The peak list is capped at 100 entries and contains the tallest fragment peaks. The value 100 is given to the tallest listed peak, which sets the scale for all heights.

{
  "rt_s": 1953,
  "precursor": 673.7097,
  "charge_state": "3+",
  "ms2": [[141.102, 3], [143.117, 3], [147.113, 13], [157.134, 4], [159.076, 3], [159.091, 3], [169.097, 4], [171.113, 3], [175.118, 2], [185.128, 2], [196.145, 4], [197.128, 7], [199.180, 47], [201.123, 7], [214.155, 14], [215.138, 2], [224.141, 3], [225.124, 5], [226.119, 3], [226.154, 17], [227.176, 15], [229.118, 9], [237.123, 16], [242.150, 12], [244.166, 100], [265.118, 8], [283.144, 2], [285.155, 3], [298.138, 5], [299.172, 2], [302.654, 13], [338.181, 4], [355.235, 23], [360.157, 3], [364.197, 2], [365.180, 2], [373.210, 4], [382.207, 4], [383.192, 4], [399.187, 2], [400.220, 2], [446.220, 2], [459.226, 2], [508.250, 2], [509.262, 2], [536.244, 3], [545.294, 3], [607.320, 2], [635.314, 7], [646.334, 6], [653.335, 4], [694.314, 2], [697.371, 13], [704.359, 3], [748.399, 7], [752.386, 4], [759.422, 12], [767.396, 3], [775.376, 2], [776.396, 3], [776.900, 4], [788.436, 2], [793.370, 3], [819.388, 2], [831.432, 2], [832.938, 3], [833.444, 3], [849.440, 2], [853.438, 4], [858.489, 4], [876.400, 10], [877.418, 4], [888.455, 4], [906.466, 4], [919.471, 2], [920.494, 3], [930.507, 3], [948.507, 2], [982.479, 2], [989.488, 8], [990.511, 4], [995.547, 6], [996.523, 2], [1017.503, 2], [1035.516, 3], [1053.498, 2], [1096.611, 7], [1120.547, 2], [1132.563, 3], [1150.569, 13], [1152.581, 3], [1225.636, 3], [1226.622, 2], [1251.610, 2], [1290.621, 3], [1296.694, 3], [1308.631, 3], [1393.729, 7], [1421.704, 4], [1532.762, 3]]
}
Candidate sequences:
* IIQLGTPAETHVLTVSDPK (0.99)
Mods: none; Chemical formula: C90H151N23O29; Explained intensity: 62%; From protein: Pyruvate kinase (EmuJ_001078000, A0A068YLV8); Location: 77-95; Protein's organism: Echinococcus multilocularis; Neutral mass: 2018.107 Da
Peak labels: 244.166 y2, 199.180 a2, 355.235 b3, 226.154 y2-H2O, 227.176 b2, 214.155 internal-IQ-CO, 147.113 y1, 697.371 y13^2+, 242.150 internal-IQ, 759.422 y7, 635.314 internal-PAETHV, 197.128 internal-LT-H2O, 201.123 internal-TV, 1393.729 y13, 1096.611 y10, 995.547 y9, 646.334 y6, 298.138 internal-PAE, 169.097 internal-PA, 858.489 y8, 338.181 internal-THV, 776.900 y15^2+ isotope, 888.455 y17-NH3^2+, 833.444 y16^2+ isotope, 143.117 internal-LG-CO, 767.396 y15-H2O^2+, 159.076 internal-GT, 776.396 y15^2+, 832.938 y16^2+, 545.294 y5, 536.244 internal-PAETH, 1225.636 y11, 171.113 internal-LG, 1296.694 y12, 141.102 internal-PA-CO, 299.172 internal-QLG, 399.187 internal-TPAE, 446.220 y4, 215.138 internal-LT, 400.220 internal-QLGT

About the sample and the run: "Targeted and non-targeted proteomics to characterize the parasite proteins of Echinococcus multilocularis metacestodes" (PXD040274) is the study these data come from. Taxonomy: Echinococcus multilocularis. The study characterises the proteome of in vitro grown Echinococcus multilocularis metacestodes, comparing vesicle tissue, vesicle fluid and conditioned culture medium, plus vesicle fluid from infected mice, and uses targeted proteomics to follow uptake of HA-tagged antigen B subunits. Sample details: material: metacestode vesicle tissue; method: nanoLC C18, Q Exactive, data-dependent label-free. Proteolysis was carried out with trypsin. For these spectra the fragmentation method was HCD.